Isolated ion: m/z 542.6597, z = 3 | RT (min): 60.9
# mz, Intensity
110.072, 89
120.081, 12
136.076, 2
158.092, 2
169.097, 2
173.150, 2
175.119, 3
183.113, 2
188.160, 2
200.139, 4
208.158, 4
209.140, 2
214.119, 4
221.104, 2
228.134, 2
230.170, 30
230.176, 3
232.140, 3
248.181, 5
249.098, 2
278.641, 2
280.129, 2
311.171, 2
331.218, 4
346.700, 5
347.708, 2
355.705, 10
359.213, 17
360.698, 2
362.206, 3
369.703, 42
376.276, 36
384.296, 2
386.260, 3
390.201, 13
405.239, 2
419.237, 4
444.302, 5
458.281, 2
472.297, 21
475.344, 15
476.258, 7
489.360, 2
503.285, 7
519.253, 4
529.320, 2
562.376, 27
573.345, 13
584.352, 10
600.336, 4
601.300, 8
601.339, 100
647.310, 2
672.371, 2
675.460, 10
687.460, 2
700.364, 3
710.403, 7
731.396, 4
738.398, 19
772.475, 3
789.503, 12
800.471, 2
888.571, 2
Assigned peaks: 376.276 y1 +K[+229.1629], 475.344 y2 +V, 562.376 y3 +S, 675.460 y4 +L, 789.503 y5 +N, 888.571 y6 +V, 359.213 b1 +[+229.1629]-E, 472.297 b2 +L, 601.339 b3 +E, 738.398 b4 +H, 369.703 b4^2, 419.237 b5^2 +V, 476.258 b6^2 +N, 772.475 y5-NH3, 360.698 b4-H2O^2, 331.218 a1, 444.302 a2, 573.345 a3, 710.403 a4, 200.139 internal-NL-CO, 214.119 internal-VN, 228.134 internal-NL, 110.072 immonium H, 230.170 whole tag
Sequences that fit: {"[+229.1629]-ELEHVNLSVK[+229.1629]": "very strong"}
Molecular formula: C67[13C]8H126N16[15N]2O21; Monoisotopic mass: 1624.9554 Da; Precursor mass error: +1.1 ppm; Matched intensity: 76%; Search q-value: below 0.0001; Taxon: Homo sapiens

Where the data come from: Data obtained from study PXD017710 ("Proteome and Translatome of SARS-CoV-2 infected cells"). The sample was sourced from Homo sapiens. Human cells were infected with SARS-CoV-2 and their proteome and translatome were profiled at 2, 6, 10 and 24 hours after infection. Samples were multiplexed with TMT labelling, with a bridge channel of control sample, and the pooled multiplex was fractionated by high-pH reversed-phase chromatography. Recorded for this sample: run type: fraction series; material: cells; fraction: 4. The proteins had been digested by trypsin. Fragmentation was carried out by HCD, with Q Exactive HF as the instrument.